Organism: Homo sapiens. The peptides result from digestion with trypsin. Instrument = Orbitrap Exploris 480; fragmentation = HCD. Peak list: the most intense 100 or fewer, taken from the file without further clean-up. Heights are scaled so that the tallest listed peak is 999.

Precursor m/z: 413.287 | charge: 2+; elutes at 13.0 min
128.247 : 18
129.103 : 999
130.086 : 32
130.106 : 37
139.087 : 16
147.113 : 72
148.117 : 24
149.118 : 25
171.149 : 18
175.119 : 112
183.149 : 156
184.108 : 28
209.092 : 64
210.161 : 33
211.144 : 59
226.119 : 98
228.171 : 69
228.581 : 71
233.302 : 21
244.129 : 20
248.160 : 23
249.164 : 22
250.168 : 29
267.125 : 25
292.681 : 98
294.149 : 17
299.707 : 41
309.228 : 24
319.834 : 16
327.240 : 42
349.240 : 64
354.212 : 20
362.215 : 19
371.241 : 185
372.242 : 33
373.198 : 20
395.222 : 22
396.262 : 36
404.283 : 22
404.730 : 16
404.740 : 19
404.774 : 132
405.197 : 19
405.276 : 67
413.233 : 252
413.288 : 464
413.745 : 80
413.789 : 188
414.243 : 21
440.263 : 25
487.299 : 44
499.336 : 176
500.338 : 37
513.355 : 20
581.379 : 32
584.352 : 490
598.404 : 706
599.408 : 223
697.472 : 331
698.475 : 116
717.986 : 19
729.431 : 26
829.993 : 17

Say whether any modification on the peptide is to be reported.
The answer is no.

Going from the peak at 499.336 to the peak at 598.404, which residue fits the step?
The gap comes to 99.068. The residue that fits is valine (V), residue mass 99.068.

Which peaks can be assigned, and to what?
175.119 is y1 +R; 371.241 is y3 +PV; 499.336 is y4 +K; 598.404 is y5 +V; 299.707 is y5(2+); 697.472 is y6 +V; 349.240 is y6(2+); 228.171 is b2 +KV; 327.240 is b3 +V; 354.212 is y3-17; 581.379 is y5-17; 210.161 is b2-18; 211.144 is b2-17; 309.228 is b3-18; 404.283 is p-18(2+); 404.774 is p-17(2+); 413.288 is p(2+); 372.242 is y3 iso1; 405.276 is p-17(2+) iso1; 413.789 is p(2+) iso1; 500.338 is y4 iso1; 599.408 is y5 iso1; 698.475 is y6 iso1

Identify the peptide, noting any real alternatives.
KVVKPVR - 99%

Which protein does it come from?
Centrosome-associated protein 350 (CEP350, Q5VT06), residues 394 to 400.

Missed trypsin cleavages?
1, located after K1.

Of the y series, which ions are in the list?
y1, y3, y4, y5 and y6.